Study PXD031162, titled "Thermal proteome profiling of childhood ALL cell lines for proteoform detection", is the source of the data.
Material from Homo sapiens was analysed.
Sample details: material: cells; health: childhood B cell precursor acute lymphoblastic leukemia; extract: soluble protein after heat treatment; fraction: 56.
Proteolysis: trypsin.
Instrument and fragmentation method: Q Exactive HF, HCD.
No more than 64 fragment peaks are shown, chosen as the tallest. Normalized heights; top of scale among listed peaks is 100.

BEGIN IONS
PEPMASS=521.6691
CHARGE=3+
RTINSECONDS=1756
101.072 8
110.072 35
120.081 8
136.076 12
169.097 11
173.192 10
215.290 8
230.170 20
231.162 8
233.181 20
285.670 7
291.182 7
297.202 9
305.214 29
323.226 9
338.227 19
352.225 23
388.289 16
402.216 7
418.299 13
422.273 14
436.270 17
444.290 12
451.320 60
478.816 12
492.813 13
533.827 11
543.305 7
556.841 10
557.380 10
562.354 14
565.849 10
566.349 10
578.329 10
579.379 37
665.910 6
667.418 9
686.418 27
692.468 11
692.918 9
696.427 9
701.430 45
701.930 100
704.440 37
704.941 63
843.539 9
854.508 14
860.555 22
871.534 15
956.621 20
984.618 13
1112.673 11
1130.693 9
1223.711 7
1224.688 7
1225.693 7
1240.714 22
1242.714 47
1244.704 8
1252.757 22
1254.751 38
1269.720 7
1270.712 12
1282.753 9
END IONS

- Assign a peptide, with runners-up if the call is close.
  1) (tmtpro)-RLEPAIQK(tmtpro) (0.99)

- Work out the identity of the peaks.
  - Q immonium, 101.072
- b1^2, 231.162
- tag ion, 305.214
- b3^2, 352.225
- b5^2, 436.270
- y1, 451.320
- b6^2, 492.813
- b7^2, 556.841
- y2-17, 562.354
- y2, 579.379
- b3-17, 686.418
- y3, 692.468
- a5, 843.539
- b5-17, 854.508
- y5, 860.555
- b5, 871.534
- a6, 956.621
- b6, 984.618
- b7, 1112.673

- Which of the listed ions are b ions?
  b1, b3, b5, b6 and b7.

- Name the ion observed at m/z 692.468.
  At m/z 692.468: y3, corresponding to the last 3 residues (IQK), charge 1+.